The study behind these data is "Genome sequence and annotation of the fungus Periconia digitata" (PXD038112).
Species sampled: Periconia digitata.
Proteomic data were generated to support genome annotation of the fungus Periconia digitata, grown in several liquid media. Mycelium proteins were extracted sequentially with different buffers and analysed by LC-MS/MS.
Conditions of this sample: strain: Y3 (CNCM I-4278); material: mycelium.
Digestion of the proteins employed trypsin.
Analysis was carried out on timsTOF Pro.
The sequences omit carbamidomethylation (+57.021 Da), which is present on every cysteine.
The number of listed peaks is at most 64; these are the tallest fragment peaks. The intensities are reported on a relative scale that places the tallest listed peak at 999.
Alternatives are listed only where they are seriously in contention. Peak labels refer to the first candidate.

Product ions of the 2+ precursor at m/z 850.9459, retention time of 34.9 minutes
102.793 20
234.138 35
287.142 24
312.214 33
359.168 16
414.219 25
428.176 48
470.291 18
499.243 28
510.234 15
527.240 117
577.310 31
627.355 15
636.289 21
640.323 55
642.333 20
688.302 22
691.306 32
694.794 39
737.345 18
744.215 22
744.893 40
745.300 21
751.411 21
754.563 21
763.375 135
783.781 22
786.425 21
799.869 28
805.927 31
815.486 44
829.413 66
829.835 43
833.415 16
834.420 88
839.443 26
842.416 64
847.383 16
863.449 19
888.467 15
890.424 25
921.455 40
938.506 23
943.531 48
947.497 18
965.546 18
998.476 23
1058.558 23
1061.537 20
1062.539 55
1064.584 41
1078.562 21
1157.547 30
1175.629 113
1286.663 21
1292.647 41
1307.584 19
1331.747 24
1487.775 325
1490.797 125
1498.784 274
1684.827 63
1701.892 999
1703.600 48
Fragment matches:
234.138 → y(2)+
577.310 → y(5)+
763.375 → y(7)+
834.420 → y(8)+
947.497 → y(9)+
1061.537 → y(10)+
1498.784 → y(15)+
428.176 → b(5)+
527.240 → b(6)+
640.323 → b(7)+
938.506 → b(10)+
737.345 → b(8)-NH3+
921.455 → b(10)-NH3+
499.243 → a(6)+
842.416 → parent-NH3++
ID: DSPAGVLNLADATELSK (90%)
Calculated mass: 1699.8628 Da | Backbone bonds with an ion: 9 of 16 | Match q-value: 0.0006 | Taxon: Periconia digitata | Observed mass: 1699.877 Da